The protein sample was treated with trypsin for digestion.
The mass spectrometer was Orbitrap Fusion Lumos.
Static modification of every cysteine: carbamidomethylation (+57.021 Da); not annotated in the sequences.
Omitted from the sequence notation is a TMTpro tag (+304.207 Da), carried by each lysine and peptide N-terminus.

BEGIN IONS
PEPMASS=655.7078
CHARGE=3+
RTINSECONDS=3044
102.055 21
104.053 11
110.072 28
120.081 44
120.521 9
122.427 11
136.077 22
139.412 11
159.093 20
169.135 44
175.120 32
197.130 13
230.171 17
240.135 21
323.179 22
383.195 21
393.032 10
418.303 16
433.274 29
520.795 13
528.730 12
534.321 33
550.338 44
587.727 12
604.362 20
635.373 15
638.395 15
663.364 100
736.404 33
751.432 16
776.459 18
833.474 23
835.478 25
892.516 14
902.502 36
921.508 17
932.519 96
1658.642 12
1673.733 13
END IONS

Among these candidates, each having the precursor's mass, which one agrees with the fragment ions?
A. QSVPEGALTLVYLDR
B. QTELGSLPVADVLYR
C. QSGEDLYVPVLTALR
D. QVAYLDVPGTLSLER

Selected: B, QTELGSLPVADVLYR. The b and y ions that match come to 3 for A, 10 for B, 2 for C and 2 for D.

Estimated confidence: secure, 99%
Fragment annotation: 175.12 = y1, 550.34 = y4, 736.40 = y6, 835.48 = y7, 932.52 = y8, 433.27 = b1, 534.32 = b2, 663.36 = b3, 776.46 = b4, 833.47 = b5, 902.50 = b6-H2O, 635.37 = a3, 169.14 = int PV-CO, 197.13 = int PV, 383.20 = int PVAD, 102.06 = immonium E, 136.08 = immonium Y